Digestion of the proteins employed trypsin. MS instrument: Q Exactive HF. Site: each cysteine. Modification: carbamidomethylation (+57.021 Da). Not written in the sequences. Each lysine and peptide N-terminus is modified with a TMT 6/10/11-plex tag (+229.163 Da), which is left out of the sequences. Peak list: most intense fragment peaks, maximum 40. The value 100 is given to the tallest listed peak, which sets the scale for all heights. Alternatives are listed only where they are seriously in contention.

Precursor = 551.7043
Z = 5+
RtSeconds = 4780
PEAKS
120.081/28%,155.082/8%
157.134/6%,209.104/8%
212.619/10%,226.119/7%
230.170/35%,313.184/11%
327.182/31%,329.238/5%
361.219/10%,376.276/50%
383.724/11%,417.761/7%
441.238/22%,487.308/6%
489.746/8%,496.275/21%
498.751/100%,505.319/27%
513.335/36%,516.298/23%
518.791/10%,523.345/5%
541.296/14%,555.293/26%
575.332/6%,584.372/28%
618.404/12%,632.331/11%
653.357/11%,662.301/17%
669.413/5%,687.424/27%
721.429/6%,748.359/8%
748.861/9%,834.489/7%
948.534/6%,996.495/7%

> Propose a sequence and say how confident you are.
SAAGHLDDLPGALSALSDLHAHK, probability 0.99

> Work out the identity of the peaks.
498.751 b8²⁺
376.276 y1
513.335 y2
230.170 whole tag
327.182 b5²⁺
584.372 y3
555.293 b9²⁺
516.298 b4
441.238 b7²⁺
653.357 b5
632.331 b11²⁺
383.724 b6²⁺
518.791 y7²⁺
361.219 y4²⁺
209.104 internal HA
155.082 internal PG
489.746 b8-H2O²⁺
417.761 y5²⁺
226.119 internal PGA
996.495 b8
575.332 y8²⁺
721.429 y4

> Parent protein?
Hemoglobin subunit alpha (Hba, P01942), residues 69 to 91; it is shared, with other genes numbering 1.

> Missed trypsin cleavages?
None.

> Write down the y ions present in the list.
y1, y2, y3, y4, y5, y7 and y8.